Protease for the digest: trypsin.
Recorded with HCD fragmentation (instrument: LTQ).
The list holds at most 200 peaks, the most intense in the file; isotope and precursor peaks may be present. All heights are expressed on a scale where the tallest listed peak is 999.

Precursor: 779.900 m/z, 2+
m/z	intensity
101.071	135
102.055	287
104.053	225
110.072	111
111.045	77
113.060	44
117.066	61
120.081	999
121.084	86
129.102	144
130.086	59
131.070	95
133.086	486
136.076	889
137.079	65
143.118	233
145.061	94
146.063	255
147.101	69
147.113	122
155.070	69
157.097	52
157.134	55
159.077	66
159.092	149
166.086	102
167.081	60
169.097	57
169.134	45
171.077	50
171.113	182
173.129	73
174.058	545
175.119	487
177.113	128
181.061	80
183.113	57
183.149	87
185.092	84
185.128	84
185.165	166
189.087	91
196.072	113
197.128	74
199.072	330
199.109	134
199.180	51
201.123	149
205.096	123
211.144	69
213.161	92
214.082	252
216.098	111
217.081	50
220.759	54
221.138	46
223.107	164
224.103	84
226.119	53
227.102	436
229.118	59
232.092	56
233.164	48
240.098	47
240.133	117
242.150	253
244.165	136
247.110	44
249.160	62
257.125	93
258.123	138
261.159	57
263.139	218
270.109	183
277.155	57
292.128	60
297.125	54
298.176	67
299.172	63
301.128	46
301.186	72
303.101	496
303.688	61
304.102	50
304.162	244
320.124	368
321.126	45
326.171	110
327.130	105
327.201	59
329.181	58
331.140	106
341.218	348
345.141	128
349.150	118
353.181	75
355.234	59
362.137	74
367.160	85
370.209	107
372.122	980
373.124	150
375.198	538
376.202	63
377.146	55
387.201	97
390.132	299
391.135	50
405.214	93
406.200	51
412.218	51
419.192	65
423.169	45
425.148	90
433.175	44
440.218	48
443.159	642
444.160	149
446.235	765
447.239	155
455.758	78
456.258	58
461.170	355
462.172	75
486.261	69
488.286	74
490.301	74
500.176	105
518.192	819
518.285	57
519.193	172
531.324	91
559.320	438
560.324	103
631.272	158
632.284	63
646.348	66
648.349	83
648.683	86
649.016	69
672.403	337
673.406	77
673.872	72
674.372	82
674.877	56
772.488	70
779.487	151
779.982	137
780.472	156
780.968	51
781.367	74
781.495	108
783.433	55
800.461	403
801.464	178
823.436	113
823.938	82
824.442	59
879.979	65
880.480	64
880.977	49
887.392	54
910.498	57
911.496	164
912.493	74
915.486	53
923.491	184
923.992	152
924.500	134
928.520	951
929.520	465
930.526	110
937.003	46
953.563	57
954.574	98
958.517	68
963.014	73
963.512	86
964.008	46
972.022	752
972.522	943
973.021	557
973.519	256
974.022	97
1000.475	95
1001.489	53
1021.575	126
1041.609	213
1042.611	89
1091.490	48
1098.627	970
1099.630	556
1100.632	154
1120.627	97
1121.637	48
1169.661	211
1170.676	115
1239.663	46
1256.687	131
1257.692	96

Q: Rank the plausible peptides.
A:
1) (+42.01)-MESAGIQQLLAAER 99%

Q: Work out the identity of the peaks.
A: 175.12 -> y1, 304.16 -> y2, 375.20 -> y3, 446.24 -> y4, 559.32 -> y5, 672.40 -> y6, 800.46 -> y7, 928.52 -> y8, 1041.61 -> y9, 1098.63 -> y10, 1169.66 -> y11, 1256.69 -> y12, 174.06 -> b1, 303.10 -> b2, 390.13 -> b3, 461.17 -> b4, 518.19 -> b5, 631.27 -> b6, 887.39 -> b8, 1000.48 -> b9, 783.43 -> y7-NH3, 911.50 -> y8-NH3, 455.76 -> y8-H2O++, 1239.66 -> y12-NH3, 372.12 -> b3-H2O, 443.16 -> b4-H2O, 500.18 -> b5-H2O, 146.06 -> a1, 362.14 -> a3, 433.18 -> a4, 143.12 -> int(GI-CO), 157.13 -> int(LA-CO), 159.08 -> int(SA), 171.11 -> int(GI), 185.13 -> int(LA), 189.09 -> int(ES-CO), 199.07 -> int(ES-H2O), 216.10 -> int(SAG), 217.08 -> int(ES), 242.15 -> int(IQ), 257.13 -> int(QQ), 299.17 -> int(GIQ), 329.18 -> int(SAGI), 345.14 -> int(ESAG), 355.23 -> int(QLL), 370.21 -> int(IQQ), 101.07 -> Imm-Q, 102.06 -> Imm-E, 104.05 -> Imm-M, 304.10 -> b2 isotope, 373.12 -> b3-H2O isotope, 376.20 -> y3 isotope, 391.14 -> b3 isotope, 444.16 -> b4-H2O isotope, 447.24 -> y4 isotope, 456.26 -> y8-H2O++ isotope, 462.17 -> b4 isotope, 519.19 -> b5 isotope, 560.32 -> y5 isotope, 673.41 -> y6 isotope, 801.46 -> y7 isotope, 912.49 -> y8-NH3 isotope, 929.52 -> y8 isotope, 930.53 -> y8 2nd isotope, 1042.61 -> y9 isotope, 1099.63 -> y10 isotope, 1100.63 -> y10 2nd isotope, 1257.69 -> y12 isotope

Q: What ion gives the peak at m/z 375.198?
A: At m/z 375.198: y3, corresponding to the last 3 residues (AER), charge 1+.